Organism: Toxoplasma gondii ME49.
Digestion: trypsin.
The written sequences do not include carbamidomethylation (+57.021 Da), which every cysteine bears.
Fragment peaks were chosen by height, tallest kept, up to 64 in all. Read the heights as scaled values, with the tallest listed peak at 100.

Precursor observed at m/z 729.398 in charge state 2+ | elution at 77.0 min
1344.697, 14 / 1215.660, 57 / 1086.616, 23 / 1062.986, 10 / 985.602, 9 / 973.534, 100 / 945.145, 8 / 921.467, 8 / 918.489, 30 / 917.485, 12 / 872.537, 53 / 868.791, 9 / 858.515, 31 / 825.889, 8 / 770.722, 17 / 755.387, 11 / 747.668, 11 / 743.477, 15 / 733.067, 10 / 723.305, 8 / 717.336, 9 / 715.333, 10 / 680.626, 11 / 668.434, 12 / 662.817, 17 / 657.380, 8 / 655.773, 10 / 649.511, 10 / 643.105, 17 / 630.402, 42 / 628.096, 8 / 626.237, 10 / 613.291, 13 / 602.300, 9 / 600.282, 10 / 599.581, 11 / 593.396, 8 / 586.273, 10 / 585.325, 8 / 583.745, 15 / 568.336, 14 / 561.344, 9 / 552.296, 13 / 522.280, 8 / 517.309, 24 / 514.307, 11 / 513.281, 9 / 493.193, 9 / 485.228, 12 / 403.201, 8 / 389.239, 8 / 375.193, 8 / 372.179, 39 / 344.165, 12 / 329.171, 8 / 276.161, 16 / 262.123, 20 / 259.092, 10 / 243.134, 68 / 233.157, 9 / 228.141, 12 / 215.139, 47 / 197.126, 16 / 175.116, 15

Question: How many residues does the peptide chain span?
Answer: It contains 12 residues.

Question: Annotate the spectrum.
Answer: 175.116 y(1)+ +R | 276.161 y(2)+ +T | 517.309 y(4)+ +QL | 630.402 y(5)+ +L | 743.477 y(6)+ +L | 858.515 y(7)+ +D | 973.534 y(8)+ +D | 1086.616 y(9)+ +I | 1215.660 y(10)+ +E | 1344.697 y(11)+ +E | 243.134 b(2)+ +LE | 372.179 b(3)+ +E | 600.282 b(5)+ +ID | 215.139 a(2)+ | 259.092 internal EE

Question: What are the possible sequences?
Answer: {"LEEIDDLLQLTR": "almost certain"}

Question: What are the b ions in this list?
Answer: b2, b3 and b5.

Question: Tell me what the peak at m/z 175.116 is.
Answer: The ion y(1)+ gives the peak at m/z 175.116; it corresponds to the last residue (R), charge 1+.

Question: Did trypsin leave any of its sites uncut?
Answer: Count: 0.